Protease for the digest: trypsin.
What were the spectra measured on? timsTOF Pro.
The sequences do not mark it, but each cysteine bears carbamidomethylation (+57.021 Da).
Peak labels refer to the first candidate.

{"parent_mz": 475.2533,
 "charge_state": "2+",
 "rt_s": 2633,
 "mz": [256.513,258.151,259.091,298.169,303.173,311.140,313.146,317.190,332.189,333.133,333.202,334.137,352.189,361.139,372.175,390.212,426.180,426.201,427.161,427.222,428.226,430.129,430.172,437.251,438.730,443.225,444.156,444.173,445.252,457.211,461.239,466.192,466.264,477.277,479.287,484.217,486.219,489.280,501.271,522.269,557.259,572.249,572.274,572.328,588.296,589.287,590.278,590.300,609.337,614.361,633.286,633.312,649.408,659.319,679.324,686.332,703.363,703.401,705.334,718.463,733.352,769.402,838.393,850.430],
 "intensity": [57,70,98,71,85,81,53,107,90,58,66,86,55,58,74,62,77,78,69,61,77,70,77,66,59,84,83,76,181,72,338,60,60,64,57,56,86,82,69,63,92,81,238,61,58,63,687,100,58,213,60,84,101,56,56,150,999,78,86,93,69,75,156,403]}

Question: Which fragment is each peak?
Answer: 703.36 y6+; 590.28 y5+; 850.43 y7+; 461.24 y4+; 572.27 y5-H2O+; 686.33 y6-NH3+; 259.09 EE internal; 332.19 y3+; 486.22 LEEN internal; 443.23 y4-H2O+; 489.28 b4+; 444.17 EENA internal; 372.18 LEE internal; 352.19 y6++

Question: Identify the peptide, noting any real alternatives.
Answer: VFLEENAK [99%]